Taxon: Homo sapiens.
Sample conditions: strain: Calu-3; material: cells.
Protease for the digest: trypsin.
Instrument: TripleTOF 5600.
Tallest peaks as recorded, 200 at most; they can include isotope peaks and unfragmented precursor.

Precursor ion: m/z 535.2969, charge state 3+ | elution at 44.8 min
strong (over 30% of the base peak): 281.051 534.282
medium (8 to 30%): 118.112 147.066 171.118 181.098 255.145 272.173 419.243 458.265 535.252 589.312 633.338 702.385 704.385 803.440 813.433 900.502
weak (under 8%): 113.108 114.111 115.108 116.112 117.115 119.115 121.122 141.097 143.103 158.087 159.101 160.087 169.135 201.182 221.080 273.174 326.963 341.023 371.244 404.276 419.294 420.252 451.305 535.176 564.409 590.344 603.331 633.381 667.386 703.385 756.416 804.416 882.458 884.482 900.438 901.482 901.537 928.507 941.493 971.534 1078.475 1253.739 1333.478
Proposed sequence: [iTRAQ8plex]-NDVAPTLMSVPR, 99%
PTMs: an iTRAQ 8-plex tag on the N-terminus
Formula: C62[13C]7H118N19[15N]O21S
Calculated monoisotopic mass: 1602.8706 Da
Protein match: Cadherin-1 (CDH1, P12830)
Position in protein: 785-796
Organism: Homo sapiens
Precursor neutral mass: 1602.869 Da
Order not shown by the fragments: N1-V3, P11-R12
Peak identities: [(113.108, "reporter ion"), (114.111, "reporter ion"), (115.108, "reporter ion"), (116.112, "reporter ion"), (117.115, "reporter ion"), (118.112, "reporter ion"), (119.115, "reporter ion"), (121.122, "reporter ion"), (255.145, "y2-NH3+"), (272.173, "y2+"), (371.244, "y3+"), (458.265, "y4+"), (589.312, "y5+"), (633.338, "b3+"), (702.385, "y6+"), (703.385, "y6+ M+1"), (704.385, "b4+"), (803.440, "y7+"), (884.482, "b6-H2O+"), (900.502, "y8+"), (971.534, "y9+")]